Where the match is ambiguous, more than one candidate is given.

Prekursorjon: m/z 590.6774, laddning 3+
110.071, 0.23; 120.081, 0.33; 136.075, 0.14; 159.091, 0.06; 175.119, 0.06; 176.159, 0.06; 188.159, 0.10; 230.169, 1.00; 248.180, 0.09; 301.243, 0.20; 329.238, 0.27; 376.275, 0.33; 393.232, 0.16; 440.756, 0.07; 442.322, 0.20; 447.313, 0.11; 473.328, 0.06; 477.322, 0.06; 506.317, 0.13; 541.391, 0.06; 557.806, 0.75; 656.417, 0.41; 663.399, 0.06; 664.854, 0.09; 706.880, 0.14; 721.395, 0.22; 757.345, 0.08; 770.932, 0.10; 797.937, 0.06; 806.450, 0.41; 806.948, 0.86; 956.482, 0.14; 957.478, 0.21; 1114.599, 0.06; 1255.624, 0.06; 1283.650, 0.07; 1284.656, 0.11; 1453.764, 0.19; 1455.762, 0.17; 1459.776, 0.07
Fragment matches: no assignments
Best match: no peptide assigned

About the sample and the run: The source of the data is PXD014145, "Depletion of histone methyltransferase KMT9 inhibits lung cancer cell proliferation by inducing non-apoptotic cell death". Sample origin: Homo sapiens. Sample conditions: strain: A549; material: cells; time: 3 days after transfection; medium: DMEM with 10% fetal calf serum; mixed conditions: siControl and siKMT9alpha knock-down, 4 replicates each. Enzymatic digestion was performed using trypsin. Instrument = Q Exactive; fragmentation = HCD.